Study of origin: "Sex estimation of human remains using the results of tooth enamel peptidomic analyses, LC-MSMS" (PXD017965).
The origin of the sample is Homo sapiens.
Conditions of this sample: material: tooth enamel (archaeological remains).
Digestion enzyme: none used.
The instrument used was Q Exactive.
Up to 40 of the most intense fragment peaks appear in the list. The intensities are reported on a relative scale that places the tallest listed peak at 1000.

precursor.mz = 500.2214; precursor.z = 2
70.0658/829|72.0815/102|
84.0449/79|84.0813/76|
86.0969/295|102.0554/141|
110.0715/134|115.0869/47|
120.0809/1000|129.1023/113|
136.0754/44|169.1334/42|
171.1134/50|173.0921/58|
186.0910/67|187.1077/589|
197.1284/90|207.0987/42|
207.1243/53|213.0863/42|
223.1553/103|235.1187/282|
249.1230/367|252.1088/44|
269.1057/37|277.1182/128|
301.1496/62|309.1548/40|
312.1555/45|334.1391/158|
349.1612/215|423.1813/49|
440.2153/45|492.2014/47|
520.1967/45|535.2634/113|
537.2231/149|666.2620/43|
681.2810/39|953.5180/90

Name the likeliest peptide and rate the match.
FEGMPHNPA
Reliability: 98%

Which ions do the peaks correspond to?
immonium P = 70.0658, immonium E-H2O = 84.0449, immonium E = 102.0554, immonium H = 110.0715, immonium F = 120.0809, y2 = 187.1077, internal PH-CO = 207.1243, internal PH = 235.1187, a2 = 249.1230, internal HN = 252.1088, b2 = 277.1182, y3 = 301.1496, b3 = 334.1391, internal PHN = 349.1612, internal GMPH = 423.1813, y5 = 535.2634, b6-H2O = 681.2810